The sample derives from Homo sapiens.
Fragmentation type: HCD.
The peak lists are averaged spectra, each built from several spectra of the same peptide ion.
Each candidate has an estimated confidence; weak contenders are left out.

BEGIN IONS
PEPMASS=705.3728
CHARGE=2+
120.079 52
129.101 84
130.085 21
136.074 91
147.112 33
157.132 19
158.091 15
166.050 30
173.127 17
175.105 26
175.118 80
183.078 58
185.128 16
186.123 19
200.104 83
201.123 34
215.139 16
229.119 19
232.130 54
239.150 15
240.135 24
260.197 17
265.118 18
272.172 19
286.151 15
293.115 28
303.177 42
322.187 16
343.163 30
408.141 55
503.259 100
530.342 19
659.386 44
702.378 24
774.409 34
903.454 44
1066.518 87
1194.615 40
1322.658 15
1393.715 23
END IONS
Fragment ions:
y1	175.12
y4	530.34
y5	659.39
y6	774.41
y7	903.45
y8	1066.52
y9	1194.62
y1-NH3	158.09
int YED	408.14
immonium Y	136.07
Best match: KSKYEDEINKR
ID confidence: high
Lower-ranked matches: none in contention
Modified residues: none
Elemental formula: C60H100N18O21
Matched intensity: 34%
Order taken from the database: K1-S2, I8-K10